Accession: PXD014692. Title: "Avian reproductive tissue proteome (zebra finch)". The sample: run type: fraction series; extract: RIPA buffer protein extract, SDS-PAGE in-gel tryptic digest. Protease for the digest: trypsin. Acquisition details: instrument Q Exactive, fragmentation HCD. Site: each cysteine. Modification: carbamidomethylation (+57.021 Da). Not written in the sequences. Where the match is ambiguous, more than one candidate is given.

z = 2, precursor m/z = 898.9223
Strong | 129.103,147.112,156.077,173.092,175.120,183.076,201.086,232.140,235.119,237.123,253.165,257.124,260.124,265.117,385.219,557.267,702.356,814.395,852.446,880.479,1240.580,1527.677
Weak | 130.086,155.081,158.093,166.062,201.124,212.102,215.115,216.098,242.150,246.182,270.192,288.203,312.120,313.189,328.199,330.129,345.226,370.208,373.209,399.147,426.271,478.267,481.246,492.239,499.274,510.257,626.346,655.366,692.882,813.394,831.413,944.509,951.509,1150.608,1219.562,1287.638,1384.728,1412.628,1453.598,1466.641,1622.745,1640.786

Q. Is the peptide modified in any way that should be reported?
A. None to report.

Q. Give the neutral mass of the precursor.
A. The calculation (m/z − 1.00728) × 2 returns 1795.830 Da.

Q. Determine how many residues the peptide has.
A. It contains 15 residues.

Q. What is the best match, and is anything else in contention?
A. LRDGDCEVCVTFLGR (very strong)

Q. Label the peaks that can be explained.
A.
- y1 +R, 175.120
- y2 +G, 232.140
- y3 +L, 345.226
- y7, 852.446
- y8 +V, 951.509
- y10 +CE, 1240.580
- y12 +GD, 1412.628
- y13 +D, 1527.677
- b2 +LR, 270.192
- b3 +D, 385.219
- b5 +GD, 557.267
- b14, 1622.745
- y1-NH3, 158.093
- y2-NH3, 215.115
- y3-NH3, 328.199
- b2-NH3, 253.165

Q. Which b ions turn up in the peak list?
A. b2, b3, b5 and b14.